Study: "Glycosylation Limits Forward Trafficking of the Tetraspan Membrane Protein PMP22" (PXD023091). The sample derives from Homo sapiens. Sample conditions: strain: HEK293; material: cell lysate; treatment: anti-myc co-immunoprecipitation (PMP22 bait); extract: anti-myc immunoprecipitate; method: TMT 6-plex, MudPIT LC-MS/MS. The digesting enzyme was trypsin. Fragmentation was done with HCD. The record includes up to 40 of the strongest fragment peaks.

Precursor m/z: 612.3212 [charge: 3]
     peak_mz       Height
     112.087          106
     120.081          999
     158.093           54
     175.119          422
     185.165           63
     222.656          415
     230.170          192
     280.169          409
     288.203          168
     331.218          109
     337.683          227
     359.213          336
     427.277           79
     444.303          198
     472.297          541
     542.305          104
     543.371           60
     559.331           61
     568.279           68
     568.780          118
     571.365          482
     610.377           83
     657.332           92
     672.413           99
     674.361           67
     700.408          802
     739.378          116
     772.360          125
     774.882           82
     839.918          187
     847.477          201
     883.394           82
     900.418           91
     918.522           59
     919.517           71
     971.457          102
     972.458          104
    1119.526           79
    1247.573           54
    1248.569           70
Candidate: [TMT6plex]-ELVEFAQDDDRLR, probability 99%
Elemental formula: C76[13C]4H128N21[15N]O27 | Share of listed intensity explained: 89% | Protein: Clathrin interactor 1 (CLINT1, Q14677) | Residues: 134-146 | Precursor neutral mass: 1833.942 Da | Order taken from the database: Q7-D8
What each peak is: Imm-R-NH3 112.087, Imm-F 120.081, y1-NH3 158.093, y1 175.119, y3²⁺ 222.656, cleaved tag 230.170, y4²⁺ 280.169, y2 288.203, a1 331.218, y5²⁺ 337.683, b1 359.213, y3-NH3 427.277, y3 444.303, b2 472.297, y4-NH3 542.305, a3 543.371, y4 559.331, y9²⁺ 568.279, b3 571.365, y5-NH3 657.332, a4 672.413, y5 674.361, b4 700.408, y6-NH3 772.360, b5 847.477, y7-NH3 900.418, b6 918.522, y8-NH3 971.457, y8-NH3 M+1 972.458, y10-NH3 1247.573, y10-NH3 M+1 1248.569